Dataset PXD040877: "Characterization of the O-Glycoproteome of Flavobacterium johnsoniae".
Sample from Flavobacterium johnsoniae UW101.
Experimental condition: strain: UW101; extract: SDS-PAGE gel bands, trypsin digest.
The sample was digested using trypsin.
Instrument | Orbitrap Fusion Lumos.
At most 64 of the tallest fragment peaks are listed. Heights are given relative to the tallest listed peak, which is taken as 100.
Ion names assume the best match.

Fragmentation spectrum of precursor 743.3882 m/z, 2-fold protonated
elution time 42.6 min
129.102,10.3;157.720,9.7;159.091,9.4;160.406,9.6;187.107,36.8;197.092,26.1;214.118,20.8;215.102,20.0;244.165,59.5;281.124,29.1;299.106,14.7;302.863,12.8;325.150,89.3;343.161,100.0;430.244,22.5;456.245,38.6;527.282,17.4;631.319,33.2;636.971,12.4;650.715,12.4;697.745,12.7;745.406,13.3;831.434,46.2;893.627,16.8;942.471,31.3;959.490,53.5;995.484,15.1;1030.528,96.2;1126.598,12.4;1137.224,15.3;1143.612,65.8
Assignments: 244.165 -> y2 +PK, 430.244 -> y3 +W, 631.319 -> y5 +SN, 831.434 -> y7 +SI, 959.490 -> y8 +Q, 1030.528 -> y9 +A, 1143.612 -> y10 +L, 215.102 -> b2 +[+26.0157]-TS, 343.161 -> b3 +Q, 456.245 -> b4 +L, 527.282 -> b5 +A, 129.102 -> y1-H2O, 197.092 -> b2-H2O, 325.150 -> b3-H2O, 187.107 -> a2, 159.091 -> W immonium
ID: [+26.0157]-TSQLAQSISNWPK
Assignment confidence: good
PTMs: an acetaldehyde adduct on the N-terminus; Precursor error: -0.3 ppm; Cleavages seen: 8 of 12; Source protein: Nickel-dependent hydrogenase, large subunit (Fjoh_3907, A5FD05); Species: Flavobacterium johnsoniae